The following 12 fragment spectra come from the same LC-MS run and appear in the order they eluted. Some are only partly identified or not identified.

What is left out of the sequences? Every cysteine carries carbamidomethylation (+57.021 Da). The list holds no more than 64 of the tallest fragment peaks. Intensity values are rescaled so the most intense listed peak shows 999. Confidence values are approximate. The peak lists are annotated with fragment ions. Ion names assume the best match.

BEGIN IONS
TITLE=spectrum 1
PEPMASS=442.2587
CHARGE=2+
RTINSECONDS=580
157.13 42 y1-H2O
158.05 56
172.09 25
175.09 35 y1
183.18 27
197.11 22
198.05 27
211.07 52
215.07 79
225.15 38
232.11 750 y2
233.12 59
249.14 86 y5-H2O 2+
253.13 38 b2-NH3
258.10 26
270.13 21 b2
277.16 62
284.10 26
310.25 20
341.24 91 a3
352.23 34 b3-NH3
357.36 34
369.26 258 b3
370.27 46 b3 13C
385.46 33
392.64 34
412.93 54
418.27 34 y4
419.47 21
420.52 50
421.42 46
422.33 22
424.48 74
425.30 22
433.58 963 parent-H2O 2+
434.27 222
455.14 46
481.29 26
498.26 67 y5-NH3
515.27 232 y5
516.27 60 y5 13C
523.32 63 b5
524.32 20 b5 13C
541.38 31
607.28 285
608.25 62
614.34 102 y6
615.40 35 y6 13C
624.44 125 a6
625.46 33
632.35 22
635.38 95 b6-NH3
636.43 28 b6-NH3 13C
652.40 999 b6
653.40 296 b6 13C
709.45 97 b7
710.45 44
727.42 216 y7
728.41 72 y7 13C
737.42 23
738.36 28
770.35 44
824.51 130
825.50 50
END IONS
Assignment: RLVPGEGR
ID confidence: firm, 99%

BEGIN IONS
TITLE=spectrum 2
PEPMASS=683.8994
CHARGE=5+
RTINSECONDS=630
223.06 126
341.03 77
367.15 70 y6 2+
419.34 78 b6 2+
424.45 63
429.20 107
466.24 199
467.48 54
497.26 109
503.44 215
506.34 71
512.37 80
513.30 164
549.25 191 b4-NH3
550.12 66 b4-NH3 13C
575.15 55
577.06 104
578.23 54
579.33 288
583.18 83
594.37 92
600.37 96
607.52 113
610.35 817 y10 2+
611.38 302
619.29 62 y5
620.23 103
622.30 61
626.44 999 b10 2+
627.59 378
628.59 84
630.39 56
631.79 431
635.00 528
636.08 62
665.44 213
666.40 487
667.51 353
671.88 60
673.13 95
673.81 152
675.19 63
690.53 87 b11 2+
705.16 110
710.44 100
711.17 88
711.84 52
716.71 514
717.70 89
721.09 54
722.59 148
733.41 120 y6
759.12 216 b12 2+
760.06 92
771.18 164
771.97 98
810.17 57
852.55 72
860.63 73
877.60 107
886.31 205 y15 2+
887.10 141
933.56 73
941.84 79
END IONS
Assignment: MDYRRDGQNDQHQTEPSHTEQQNTENQK selected as M+1
ID confidence: speculative, 25%
Runners-up: MDYRRDGQNDQHQTEPSHTEQQ(deam)NTENQK - speculative, 15%; MDYRRDGQNDQHQTEPSHTEQ(deam)QNTENQK - speculative, 15%; MDYRRDGQ(deam)NDQHQTEPSHTEQQNTENQK - speculative, 10%

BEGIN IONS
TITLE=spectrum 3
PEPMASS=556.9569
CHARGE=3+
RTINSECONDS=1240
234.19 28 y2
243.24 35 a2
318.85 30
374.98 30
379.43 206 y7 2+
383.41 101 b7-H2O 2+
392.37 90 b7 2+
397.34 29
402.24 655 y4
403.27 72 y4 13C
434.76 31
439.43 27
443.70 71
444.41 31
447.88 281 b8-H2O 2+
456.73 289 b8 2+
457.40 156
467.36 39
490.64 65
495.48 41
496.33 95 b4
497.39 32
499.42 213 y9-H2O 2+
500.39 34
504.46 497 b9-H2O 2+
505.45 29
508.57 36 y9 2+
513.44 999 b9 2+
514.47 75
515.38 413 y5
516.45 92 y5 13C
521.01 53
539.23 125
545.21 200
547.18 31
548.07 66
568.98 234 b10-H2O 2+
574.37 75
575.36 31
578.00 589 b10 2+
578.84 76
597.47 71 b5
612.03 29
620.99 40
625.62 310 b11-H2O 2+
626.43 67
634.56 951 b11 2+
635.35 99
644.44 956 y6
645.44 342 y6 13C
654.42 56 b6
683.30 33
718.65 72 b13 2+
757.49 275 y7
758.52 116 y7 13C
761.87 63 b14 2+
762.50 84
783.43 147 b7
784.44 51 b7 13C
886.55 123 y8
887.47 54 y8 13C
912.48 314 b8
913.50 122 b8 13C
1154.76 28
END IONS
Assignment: RNPQTGEEIEIPASK
ID confidence: firm, 99%

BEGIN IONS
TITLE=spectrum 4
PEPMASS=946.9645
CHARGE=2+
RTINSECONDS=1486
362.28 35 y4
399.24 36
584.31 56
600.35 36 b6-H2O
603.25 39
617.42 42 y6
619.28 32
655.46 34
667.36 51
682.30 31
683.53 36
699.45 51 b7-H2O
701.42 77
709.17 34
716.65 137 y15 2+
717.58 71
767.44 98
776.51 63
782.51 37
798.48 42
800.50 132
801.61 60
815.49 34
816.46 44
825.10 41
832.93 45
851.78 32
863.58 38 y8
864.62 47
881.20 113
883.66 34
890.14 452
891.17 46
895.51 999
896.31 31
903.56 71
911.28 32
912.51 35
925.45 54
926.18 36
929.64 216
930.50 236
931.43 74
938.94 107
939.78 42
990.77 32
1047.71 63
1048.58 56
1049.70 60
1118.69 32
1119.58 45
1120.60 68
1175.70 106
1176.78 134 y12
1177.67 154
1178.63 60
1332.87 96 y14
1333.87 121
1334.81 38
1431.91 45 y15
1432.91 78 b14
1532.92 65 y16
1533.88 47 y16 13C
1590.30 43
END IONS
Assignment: DNMTVGVGAGQMN(deam)RVGSAK
ID confidence: tentative, 60%

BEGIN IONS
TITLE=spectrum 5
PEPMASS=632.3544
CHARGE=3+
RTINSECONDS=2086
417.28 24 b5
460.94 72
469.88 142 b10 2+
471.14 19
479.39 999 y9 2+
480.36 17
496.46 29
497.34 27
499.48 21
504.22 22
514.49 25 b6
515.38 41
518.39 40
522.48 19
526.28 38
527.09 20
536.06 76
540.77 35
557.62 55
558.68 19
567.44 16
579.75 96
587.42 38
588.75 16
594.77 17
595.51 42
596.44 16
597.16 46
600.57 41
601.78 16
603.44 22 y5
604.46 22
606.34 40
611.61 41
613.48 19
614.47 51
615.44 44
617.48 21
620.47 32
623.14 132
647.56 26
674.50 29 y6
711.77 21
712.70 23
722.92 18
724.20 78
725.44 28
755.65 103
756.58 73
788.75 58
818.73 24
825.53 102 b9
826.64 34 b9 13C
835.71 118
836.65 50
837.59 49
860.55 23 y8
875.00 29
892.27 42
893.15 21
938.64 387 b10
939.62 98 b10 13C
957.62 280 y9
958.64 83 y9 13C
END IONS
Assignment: GSGSKPTPLLPGEAETILK
ID confidence: firm, 99%

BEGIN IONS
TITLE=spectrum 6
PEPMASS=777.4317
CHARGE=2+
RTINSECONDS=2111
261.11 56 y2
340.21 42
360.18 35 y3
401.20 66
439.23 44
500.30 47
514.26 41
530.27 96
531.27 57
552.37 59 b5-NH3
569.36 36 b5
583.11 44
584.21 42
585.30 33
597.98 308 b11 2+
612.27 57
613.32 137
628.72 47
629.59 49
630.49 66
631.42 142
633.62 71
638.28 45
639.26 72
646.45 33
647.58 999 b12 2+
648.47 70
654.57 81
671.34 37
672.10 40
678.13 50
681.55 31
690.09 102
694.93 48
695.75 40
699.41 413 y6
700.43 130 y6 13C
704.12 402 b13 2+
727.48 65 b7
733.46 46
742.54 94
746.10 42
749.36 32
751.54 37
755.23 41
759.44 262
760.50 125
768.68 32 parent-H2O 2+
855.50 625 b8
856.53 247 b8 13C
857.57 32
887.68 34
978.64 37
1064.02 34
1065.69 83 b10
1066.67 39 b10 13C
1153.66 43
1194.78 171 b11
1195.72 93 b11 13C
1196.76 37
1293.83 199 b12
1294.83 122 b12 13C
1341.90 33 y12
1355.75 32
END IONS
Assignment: VLAERTGQPLEVIE
ID confidence: firm, 99%

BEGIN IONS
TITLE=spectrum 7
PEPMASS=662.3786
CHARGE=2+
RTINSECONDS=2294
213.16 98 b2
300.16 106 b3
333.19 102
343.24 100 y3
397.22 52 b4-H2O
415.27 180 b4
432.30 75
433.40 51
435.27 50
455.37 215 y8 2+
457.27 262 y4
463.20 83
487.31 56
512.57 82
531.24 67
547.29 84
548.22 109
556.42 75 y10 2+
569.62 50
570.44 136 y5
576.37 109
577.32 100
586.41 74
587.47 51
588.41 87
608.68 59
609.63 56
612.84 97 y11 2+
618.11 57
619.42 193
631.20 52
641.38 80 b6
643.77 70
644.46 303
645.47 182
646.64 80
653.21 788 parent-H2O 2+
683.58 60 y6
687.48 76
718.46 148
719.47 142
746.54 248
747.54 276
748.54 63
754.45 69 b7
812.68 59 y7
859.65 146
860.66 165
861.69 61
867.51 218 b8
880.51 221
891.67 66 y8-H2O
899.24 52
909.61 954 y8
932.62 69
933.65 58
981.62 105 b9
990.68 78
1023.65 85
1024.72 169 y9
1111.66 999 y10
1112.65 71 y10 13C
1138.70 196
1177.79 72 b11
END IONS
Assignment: VLSDPELLNPVK
ID confidence: firm, 99%

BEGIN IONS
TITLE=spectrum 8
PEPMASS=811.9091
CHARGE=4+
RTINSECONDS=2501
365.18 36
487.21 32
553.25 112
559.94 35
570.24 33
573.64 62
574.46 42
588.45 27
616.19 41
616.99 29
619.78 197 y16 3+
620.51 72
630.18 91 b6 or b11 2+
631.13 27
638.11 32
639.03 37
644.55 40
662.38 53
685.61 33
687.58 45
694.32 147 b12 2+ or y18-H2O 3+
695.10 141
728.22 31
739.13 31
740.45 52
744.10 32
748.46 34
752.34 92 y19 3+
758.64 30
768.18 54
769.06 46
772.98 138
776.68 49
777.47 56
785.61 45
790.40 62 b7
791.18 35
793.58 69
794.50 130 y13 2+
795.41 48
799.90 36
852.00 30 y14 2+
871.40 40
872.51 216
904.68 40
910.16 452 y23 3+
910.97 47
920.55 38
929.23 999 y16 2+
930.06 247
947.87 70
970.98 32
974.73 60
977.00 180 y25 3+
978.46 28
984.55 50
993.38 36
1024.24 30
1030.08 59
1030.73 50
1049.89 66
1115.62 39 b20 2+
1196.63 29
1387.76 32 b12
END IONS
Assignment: GVCSILCAERLQPGDTLPVYVQHNQNFK selected as M+1
ID confidence: firm, 98%

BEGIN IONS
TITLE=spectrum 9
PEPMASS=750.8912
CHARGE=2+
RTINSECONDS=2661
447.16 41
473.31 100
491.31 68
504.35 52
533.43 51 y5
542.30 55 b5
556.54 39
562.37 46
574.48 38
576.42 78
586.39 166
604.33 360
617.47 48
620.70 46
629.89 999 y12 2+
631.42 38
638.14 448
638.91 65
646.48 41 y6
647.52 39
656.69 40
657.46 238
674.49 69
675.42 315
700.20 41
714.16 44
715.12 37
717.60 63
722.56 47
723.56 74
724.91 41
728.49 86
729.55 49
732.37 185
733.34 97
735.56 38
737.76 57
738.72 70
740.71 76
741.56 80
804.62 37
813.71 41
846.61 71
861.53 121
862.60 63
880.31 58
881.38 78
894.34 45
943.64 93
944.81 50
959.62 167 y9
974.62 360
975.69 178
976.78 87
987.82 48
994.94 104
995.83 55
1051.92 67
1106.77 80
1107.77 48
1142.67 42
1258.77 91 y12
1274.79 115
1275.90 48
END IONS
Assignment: EIPSDLEAIDIGTK
ID confidence: tentative, 40%

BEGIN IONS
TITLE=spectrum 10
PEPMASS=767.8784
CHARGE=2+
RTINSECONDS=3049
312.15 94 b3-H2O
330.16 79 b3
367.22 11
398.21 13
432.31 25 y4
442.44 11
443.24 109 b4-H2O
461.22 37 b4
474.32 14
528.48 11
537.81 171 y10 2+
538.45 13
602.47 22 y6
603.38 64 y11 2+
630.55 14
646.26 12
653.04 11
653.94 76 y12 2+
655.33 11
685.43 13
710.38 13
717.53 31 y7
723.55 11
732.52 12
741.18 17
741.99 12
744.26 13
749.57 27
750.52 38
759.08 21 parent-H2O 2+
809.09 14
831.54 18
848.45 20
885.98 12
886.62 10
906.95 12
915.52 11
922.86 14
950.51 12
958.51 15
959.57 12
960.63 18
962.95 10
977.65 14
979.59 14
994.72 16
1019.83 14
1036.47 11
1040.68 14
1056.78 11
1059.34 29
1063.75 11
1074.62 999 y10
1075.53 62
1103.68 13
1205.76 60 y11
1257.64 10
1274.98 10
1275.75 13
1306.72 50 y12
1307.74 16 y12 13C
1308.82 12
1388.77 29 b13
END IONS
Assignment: DITMPEMDGITALK
ID confidence: firm, 99%

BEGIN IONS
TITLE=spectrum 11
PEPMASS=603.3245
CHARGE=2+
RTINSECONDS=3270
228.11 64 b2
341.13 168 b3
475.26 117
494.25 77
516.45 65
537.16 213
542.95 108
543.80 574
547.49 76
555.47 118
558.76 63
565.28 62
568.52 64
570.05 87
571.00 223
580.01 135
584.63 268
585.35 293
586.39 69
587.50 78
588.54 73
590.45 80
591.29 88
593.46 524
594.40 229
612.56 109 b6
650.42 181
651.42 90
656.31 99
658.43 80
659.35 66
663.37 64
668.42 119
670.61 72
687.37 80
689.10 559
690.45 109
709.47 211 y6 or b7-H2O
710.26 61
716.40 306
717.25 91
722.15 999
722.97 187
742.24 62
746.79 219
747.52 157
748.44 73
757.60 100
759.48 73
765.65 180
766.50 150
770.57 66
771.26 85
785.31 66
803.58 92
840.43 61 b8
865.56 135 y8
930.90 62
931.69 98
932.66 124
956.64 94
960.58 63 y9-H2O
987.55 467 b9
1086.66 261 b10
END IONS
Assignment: VQLVGDDLFVT
ID confidence: firm, 99%

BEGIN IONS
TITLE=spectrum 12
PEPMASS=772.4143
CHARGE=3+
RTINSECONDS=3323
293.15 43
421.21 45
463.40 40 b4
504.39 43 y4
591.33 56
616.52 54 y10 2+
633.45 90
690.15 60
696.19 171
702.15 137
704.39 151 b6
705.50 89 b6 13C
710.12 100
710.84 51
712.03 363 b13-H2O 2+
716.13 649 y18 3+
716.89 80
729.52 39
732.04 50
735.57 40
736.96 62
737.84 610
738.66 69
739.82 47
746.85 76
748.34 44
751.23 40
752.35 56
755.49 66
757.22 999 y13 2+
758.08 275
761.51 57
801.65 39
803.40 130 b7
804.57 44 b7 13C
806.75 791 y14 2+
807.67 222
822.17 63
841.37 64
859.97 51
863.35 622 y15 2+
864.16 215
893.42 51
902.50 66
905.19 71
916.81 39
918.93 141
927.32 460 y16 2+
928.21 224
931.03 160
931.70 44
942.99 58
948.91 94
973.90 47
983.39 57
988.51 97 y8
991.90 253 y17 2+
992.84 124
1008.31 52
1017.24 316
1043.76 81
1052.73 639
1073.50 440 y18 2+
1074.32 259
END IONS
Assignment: AVYEQLVPALDQLRNTLDEK
ID confidence: good, 90%

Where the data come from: The sample was taken from Bacillus subtilis subsp. subtilis str. 168. Experimental condition: strain: 168 trp+; material: cells (intracellular proteins); extract: Lys-C digest; method: LTQ Orbitrap Elite, CID. MS2 fragmentation method: CID. Low-resolution MS/MS; allow 0.5 m/z on fragment masses.